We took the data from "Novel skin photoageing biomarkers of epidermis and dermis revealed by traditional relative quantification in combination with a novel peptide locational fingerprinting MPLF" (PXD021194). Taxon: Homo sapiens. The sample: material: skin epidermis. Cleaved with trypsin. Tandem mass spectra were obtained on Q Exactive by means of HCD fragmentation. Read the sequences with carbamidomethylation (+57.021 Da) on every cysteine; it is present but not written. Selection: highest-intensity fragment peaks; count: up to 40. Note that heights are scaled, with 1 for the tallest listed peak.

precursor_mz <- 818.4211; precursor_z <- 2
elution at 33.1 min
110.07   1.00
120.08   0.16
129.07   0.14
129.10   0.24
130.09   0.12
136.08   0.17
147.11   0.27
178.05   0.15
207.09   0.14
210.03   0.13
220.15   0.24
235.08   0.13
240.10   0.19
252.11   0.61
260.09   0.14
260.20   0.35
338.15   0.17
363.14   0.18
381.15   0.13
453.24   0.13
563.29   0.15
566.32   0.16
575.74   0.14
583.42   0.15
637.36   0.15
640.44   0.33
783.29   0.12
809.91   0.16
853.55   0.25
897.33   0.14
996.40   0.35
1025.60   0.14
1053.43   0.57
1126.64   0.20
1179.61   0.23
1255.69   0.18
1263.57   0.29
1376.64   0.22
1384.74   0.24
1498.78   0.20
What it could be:
* HNEETGDNVGPLIIK, probability 0.99
PTMs: none
Precursor mass error: +0.8 ppm
Share of listed intensity explained: 73%
Cleavages seen: 13 of 14
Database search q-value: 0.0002
From protein: CDGSH iron-sulfur domain-containing protein 1 (CISD1, Q9NZ45)
Position in protein: 90-104
Species: Homo sapiens
Stretches of unproven order: G6-D7
Ion assignments: {"147.11": "y1+", "260.20": "y2+", "583.42": "y5+", "640.44": "y6+", "853.55": "y8+", "1025.60": "y10+", "1126.64": "y11+", "1255.69": "y12+", "1384.74": "y13+", "1498.78": "y14+", "252.11": "b2+", "381.15": "b3+", "783.29": "b7+", "897.33": "b8+", "996.40": "b9+", "1053.43": "b10+", "575.74": "b11++", "1263.57": "b12+", "1376.64": "b13+", "129.10": "y1-H2O+", "130.09": "y1-NH3+", "235.08": "b2-NH3+", "363.14": "b3-H2O+", "809.91": "p-NH3++", "110.07": "imm. H"}